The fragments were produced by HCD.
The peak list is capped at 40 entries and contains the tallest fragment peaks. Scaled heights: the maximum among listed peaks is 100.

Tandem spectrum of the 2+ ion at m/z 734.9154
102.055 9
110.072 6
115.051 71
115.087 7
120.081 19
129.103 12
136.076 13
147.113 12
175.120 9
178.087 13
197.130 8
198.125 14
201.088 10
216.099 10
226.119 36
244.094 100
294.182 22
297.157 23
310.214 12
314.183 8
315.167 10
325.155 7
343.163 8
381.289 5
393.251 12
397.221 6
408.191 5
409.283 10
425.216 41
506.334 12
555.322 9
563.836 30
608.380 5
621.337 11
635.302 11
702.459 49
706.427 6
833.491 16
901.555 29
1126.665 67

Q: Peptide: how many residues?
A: Residue count: 13.

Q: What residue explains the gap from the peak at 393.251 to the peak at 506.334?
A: With a residue mass of 113.084, leucine or isoleucine (L/I) matches the gap of 113.083.

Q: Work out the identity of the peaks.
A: 147.113: y1 +K; 294.182: y2 +F; 393.251: y3 +V; 506.334: y4 +L; 702.459: y6 +PV; 901.555: y8 +AQ; 1126.665: y10 +PQ; 563.836: y10 2+; 115.051: b1 +[+43.0058]-A; 244.094: b2 +E; 343.163: b3 +V; 129.103: y1-H2O; 555.322: y10-NH3 2+; 325.155: b3-H2O; 216.099: a2; 315.167: a3; 197.130: internal VP; 198.125: internal PQ-CO; 226.119: internal PQ; 297.157: internal PQA; 310.214: internal PVL; 409.283: internal PVLV; 425.216: internal PQAQ; 621.337: internal PQAQPV; 102.055: imm(E); 120.081: imm(F)

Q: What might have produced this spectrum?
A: [+43.0058]-AEVPQAQPVLVFK, 99%

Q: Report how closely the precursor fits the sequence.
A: The m/z should be 734.9116 in theory, so the error is +5.2 ppm.

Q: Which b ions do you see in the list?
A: b1, b2 and b3.

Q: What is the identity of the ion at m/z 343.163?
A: That peak, m/z 343.163, is b3: the first 3 residues (AEV), charge 1+.